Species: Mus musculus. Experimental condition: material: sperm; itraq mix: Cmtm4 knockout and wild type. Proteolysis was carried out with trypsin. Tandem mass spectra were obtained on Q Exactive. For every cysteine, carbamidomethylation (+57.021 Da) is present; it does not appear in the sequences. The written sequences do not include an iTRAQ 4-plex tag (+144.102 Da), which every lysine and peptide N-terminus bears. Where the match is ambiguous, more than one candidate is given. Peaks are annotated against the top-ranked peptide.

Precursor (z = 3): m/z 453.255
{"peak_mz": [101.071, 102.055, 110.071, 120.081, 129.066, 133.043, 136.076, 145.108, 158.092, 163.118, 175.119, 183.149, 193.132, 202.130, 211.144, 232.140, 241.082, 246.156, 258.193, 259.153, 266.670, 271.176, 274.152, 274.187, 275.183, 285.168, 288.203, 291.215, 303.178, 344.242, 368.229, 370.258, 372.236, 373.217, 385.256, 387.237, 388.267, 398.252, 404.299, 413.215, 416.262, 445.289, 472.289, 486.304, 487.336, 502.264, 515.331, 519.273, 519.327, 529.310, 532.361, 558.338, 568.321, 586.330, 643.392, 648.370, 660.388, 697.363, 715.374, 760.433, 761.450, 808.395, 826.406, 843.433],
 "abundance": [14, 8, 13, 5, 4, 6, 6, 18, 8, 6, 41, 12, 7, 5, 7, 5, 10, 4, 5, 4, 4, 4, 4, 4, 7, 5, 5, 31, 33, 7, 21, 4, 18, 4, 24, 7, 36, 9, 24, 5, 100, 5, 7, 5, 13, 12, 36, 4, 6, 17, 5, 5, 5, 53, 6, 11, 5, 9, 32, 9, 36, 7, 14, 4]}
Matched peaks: y1 +R 175.119, y2 +I 288.203, y3 +P 385.256, y3^2 193.132, y4 +S 472.289, y5 +G 529.310, y6 +G 586.330, y7 +E 715.374, y8 +Q 843.433, b1 +G 202.130, b2 +T 303.178, b3 +L 416.262, b4 +V 515.331, b5 +Q 643.392, y1-NH3 158.092, y2-NH3 271.176, y3-NH3 368.229, y6-H2O 568.321, y7-H2O 697.363, y8-NH3 826.406, y8-H2O^2 413.215, b2-H2O 285.168, b3-H2O 398.252, a2 275.183, a3 388.267, a4 487.336, internal PI-CO 183.149, internal PI 211.144, Imm-Q 101.071, Imm-E 102.055, intact tag 145.108
ID: GTLVQEGGSPIR 99%
Matched intensity: 66%; Cleavages seen: 11 of 11; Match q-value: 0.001; Precursor neutral mass: 1356.743 Da; Specificity: one end was not made by the enzyme; Order not shown by the fragments: none